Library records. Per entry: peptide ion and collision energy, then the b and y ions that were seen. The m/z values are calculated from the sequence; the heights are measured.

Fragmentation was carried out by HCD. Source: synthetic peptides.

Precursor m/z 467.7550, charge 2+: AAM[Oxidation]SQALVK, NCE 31
143.081;3496 [b2]
147.113;5405 [y1]
246.181;2115 [y2]
290.117;1578 [b3]
359.265;793 [y3]
396.718;3091 [y7++]
430.302;1260 [y4]
432.236;2805 [y8++]
558.361;1003 [y5]
645.393;9999 [y6]
792.428;5131 [y7]

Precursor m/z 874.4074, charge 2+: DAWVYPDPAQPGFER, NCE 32
175.119;442 [y1]
187.071;212 [b2]
304.162;135 [y2]
373.151;5942 [b3]
451.230;701 [y3]
472.219;1950 [b4]
557.270;470 [y10++]
605.304;2131 [y5]
635.282;341 [b5]
638.801;693 [y11++]
733.363;150 [y6]
804.400;151 [y7]
901.453;9999 [y8]
1016.480;659 [y9]
1113.532;6493 [y10]
1276.596;2817 [y11]
1375.664;709 [y12]

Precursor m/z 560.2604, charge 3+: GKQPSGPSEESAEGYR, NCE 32
175.119;2333 [y1]
186.124;3789 [b2]
298.145;684 [y5++]
314.182;2712 [b3]
338.182;562 [y2]
395.204;5620 [y3]
411.235;536 [b4]
434.712;776 [b9++]
499.233;571 [b10++]
524.246;6479 [y4]
542.749;799 [b11++]
555.289;1263 [b6]
562.746;1121 [y10++]
578.267;729 [b12++]
595.283;6479 [y5]
682.315;9999 [y6]
683.299;5976 [y13++]
739.373;1411 [b8]
747.329;616 [y14++]
811.358;4533 [y7]
868.416;1708 [b9]
940.401;1296 [y8]
1027.433;1621 [y9]

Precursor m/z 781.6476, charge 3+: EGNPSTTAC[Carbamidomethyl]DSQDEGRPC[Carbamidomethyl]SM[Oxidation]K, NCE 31
187.071;1795 [b2]
301.114;2937 [b3]
490.718;1131 [y8++]
638.264;2160 [y5]
655.777;3430 [y11++]
713.290;1780 [y12++]
793.306;6191 [y13++]
828.824;6728 [y14++]
851.386;1313 [y7]
879.348;8002 [y15++]
929.872;6288 [y16++]
973.388;5288 [y17++]
980.429;2005 [y8]
1021.914;9999 [y18++]
1095.456;1871 [y9]
1310.546;2197 [y11]
1425.573;1228 [y12]
1585.604;2037 [y13]